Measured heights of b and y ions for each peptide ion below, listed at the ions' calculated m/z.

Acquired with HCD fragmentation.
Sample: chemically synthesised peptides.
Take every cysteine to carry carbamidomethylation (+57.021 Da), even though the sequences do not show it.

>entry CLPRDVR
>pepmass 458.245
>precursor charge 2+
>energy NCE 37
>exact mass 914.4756
175.1190 <27> = y(1)
274.1220 <4> = b(2)
274.1874 <100> = y(2)
321.6877 <5> = y(5)++
389.2143 <3> = y(3)
527.2759 <7> = b(4)
642.3028 <53> = b(5)
741.3712 <1> = b(6)
$$$$

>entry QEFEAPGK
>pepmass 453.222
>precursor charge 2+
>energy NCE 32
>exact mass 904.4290
147.1128 <15> = y(1)
204.1343 <22> = y(2)
258.1085 <5> = b(2)
301.1870 <100> = y(3)
324.6712 <4> = y(6)++
372.2242 <44> = y(4)
501.2667 <16> = y(5)
648.3351 <22> = y(6)
777.3777 <3> = y(7)
$$$$

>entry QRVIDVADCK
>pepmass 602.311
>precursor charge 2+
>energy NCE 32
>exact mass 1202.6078
147.1128 <20> = y(1)
285.1670 <5> = b(2)
306.6768 <2> = b(5)++
307.1435 <100> = y(2)
356.2110 <2> = b(6)++
384.2354 <2> = b(3)
391.7296 <1> = b(7)++
422.1704 <14> = y(3)
449.2431 <2> = b(8)++
493.2075 <10> = y(4)
497.3195 <7> = b(4)
592.2759 <19> = y(5)
612.3464 <53> = b(5)
707.3029 <5> = y(6)
711.4148 <17> = b(6)
782.4519 <16> = b(7)
820.3869 <3> = y(7)
897.4789 <80> = b(8)
919.4553 <3> = y(8)
1057.5095 <8> = b(9)
$$$$

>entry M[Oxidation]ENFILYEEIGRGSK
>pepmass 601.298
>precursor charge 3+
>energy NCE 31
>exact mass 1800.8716
147.1128 <9> = y(1)
234.1448 <2> = y(2)
252.6481 <2> = y(5)++
277.0853 <28> = b(2)
291.1663 <8> = y(3)
309.1901 <13> = y(6)++
373.7114 <14> = y(7)++
438.2327 <26> = y(8)++
447.2674 <4> = y(4)
504.2889 <59> = y(5)
519.7643 <83> = y(9)++
538.1966 <29> = b(4)
576.3064 <100> = y(10)++
617.3729 <53> = y(6)
632.8484 <48> = y(11)++
651.2807 <20> = b(5)
706.3826 <40> = y(12)++
746.4155 <69> = y(7)
763.4041 <59> = y(13)++
764.3647 <20> = b(6)
827.9254 <21> = y(14)++
875.4581 <75> = y(8)
927.4280 <2> = b(7)
1038.5215 <61> = y(9)
1151.6055 <34> = y(10)
1264.6896 <6> = y(11)
$$$$

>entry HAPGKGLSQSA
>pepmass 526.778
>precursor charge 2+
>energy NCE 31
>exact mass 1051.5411
177.0870 <3> = y(2)
209.1033 <100> = b(2)
305.1456 <1> = y(3)
392.1776 <1> = y(4)
422.7298 <2> = y(9)++
438.7379 <4> = b(9)++
458.2484 <1> = y(10)++
482.2540 <3> = b(10)++
661.3780 <3> = b(7)
690.3781 <1> = y(7)
747.3995 <2> = y(8)
748.4100 <3> = b(8)
844.4523 <85> = y(9)
876.4686 <1> = b(9)
915.4894 <9> = y(10)
$$$$

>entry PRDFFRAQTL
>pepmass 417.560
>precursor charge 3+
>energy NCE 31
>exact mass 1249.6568
132.1019 <53> = y(1)
185.0977 <10> = b(3)++
233.1496 <12> = y(2)
254.1611 <22> = b(2)
369.1881 <45> = b(3)
410.2166 <71> = b(6)++
432.2453 <12> = y(4)
445.7352 <40> = b(7)++
509.7645 <100> = b(8)++
516.2565 <19> = b(4)
560.2883 <19> = b(9)++
663.3250 <10> = b(5)
$$$$

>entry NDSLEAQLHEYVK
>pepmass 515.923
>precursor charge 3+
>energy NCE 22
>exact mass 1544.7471
147.1128 <3> = y(1)
230.0771 <33> = b(2)
317.1092 <5> = b(3)
394.7187 <2> = y(6)++
409.2445 <1> = y(3)
458.7480 <4> = y(7)++
494.2665 <24> = y(8)++
538.2871 <2> = y(4)
558.7878 <44> = y(9)++
615.3299 <35> = y(10)++
658.8459 <100> = y(11)++
675.3461 <3> = y(5)
716.3594 <28> = y(12)++
788.4301 <2> = y(6)
916.4887 <1> = y(7)
987.5258 <2> = y(8)
$$$$

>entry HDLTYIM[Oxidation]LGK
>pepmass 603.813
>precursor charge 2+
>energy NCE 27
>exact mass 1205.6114
147.1128 <19> = y(1)
204.1343 <34> = y(2)
253.0931 <100> = b(2)
317.2183 <25> = y(3)
366.1772 <20> = b(3)
372.1898 <4> = b(6)++
445.7075 <24> = b(7)++
464.2537 <20> = y(4)
467.2249 <12> = b(4)
577.3378 <12> = y(5)
630.2882 <15> = b(5)
740.4011 <14> = y(6)
743.3723 <30> = b(6)
841.4488 <32> = y(7)
890.4077 <20> = b(7)
954.5328 <56> = y(8)
1003.4918 <12> = b(8)
1060.5132 <6> = b(9)
1069.5598 <60> = y(9)
$$$$

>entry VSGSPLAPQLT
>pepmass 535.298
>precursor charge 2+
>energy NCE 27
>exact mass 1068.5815
120.0655 <100> = y(1)
187.1077 <62> = b(2)
233.1496 <25> = y(2)
331.1612 <16> = b(4)
361.2082 <14> = y(3)
458.2609 <77> = y(4)
529.2980 <23> = y(5)
541.2980 <12> = b(6)
612.3351 <67> = b(7)
739.4349 <13> = y(7)
837.4465 <85> = b(9)
950.5306 <23> = b(10)
$$$$

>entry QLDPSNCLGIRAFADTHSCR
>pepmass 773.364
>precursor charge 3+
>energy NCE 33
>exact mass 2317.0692
175.1190 <16> = y(1)
242.1499 <10> = b(2)
357.1768 <4> = b(3)
559.2405 <3> = y(4)
655.3046 <4> = b(6)
660.2882 <28> = y(5)
695.8359 <17> = y(12)++
752.3779 <12> = y(13)++
832.3932 <10> = y(14)++
889.4147 <14> = y(15)++
932.9307 <16> = y(16)++
981.4571 <100> = y(17)++
1038.9706 <22> = y(18)++
1095.5126 <3> = y(19)++
$$$$

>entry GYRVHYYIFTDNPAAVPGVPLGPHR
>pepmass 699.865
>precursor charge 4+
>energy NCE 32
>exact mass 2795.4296
175.1190 <14> = y(1)
307.1639 <2> = b(5)++
338.6981 <20> = y(6)++
388.6956 <3> = b(6)++
409.2306 <3> = y(3)
465.2694 <19> = y(9)++
466.2521 <10> = y(4)
470.2272 <8> = b(7)++
476.2616 <3> = b(4)
526.7692 <10> = b(8)++
579.3362 <5> = y(5)
600.3035 <7> = b(9)++
613.3205 <8> = b(5)
650.8273 <10> = b(10)++
676.3889 <56> = y(6)
708.3408 <25> = b(11)++
765.3622 <91> = b(12)++
776.3839 <6> = b(6)
799.4259 <3> = y(16)++
813.8886 <8> = b(13)++
832.4788 <9> = y(8)
849.4072 <20> = b(14)++
884.9257 <19> = b(15)++
929.5316 <100> = y(9)
934.4600 <6> = b(16)++
939.4471 <9> = b(7)
1028.6000 <3> = y(10)
1052.5312 <8> = b(8)
1099.6371 <7> = y(11)
1415.6743 <3> = b(11)
1529.7172 <3> = b(12)
$$$$

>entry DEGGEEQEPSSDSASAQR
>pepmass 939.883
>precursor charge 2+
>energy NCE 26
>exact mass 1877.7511
175.1190 <5> = y(1)
245.0768 <2> = b(2)
302.0983 <2> = b(3)
303.1775 <4> = y(2)
359.1198 <2> = b(4)
374.2146 <4> = y(3)
461.2467 <8> = y(4)
488.1623 <7> = b(5)
503.2334 <3> = y(10)++
532.2838 <3> = y(5)
617.2050 <7> = b(6)
619.3158 <7> = y(6)
734.3428 <5> = y(7)
745.2635 <10> = b(7)
789.3373 <2> = y(15)++
817.8481 <7> = y(16)++
821.3748 <5> = y(8)
874.3061 <31> = b(8)
908.4068 <5> = y(9)
1005.4596 <100> = y(10)
1134.5022 <20> = y(11)
1262.5608 <6> = y(12)
1391.6034 <3> = y(13)
$$$$

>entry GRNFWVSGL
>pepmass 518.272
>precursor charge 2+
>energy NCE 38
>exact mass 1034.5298
132.1019 <100> = y(1)
189.1234 <88> = y(2)
214.1299 <11> = b(2)
276.1554 <27> = y(3)
328.1728 <20> = b(3)
331.1639 <4> = b(5)++
375.2238 <3> = y(4)
475.2412 <49> = b(4)
661.3205 <99> = b(5)
760.3889 <38> = b(6)
847.4210 <16> = b(7)
904.4424 <22> = b(8)
$$$$

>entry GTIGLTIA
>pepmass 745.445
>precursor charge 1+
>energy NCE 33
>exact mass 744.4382
159.0764 <8> = b(2)
203.1390 <21> = y(2)
272.1605 <90> = b(3)
304.1867 <11> = y(3)
329.1819 <100> = b(4)
417.2708 <4> = y(4)
442.2660 <24> = b(5)
543.3137 <31> = b(6)
656.3978 <7> = b(7)
$$$$